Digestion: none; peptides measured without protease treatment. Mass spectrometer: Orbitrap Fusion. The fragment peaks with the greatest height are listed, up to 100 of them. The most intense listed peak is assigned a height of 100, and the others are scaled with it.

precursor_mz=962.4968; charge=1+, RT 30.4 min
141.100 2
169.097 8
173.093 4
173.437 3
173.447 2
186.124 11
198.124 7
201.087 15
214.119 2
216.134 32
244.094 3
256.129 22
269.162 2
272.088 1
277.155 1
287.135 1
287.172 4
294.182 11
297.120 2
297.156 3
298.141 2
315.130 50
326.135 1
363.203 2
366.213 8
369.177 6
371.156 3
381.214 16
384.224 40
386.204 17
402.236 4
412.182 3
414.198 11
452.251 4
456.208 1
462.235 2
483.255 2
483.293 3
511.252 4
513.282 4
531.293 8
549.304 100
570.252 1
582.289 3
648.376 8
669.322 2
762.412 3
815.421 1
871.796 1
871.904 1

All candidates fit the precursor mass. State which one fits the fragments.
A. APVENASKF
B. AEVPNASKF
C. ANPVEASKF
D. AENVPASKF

D fits best. Count the b and y ions that match: 7 for A, 8 for B, 6 for C and 12 for D.

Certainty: 99%
Interpreted peaks: 549.304 [y5]; 315.130 [b3]; 384.224 [internal-PASK]; 216.134 [internal-SK]; 256.129 [internal-PAS]; 386.204 [a4]; 381.214 [y3]; 201.087 [b2]; 414.198 [b4]; 294.182 [y2]; 186.124 [internal-NV-CO]; 531.293 [y5-H2O]; 169.097 [internal-PA]; 648.376 [y6]; 198.124 [internal-SK-H2O]; 452.251 [y4]; 173.093 [a2]; 511.252 [b5]; 287.172 [internal-ASK]; 244.094 [internal-EN]; 582.289 [b6]; 762.412 [y7]; 363.203 [y3-H2O]; 669.322 [b7]; 483.255 [a5]; 214.119 [internal-NV]; 269.162 [internal-ASK-H2O]; 287.135 [a3]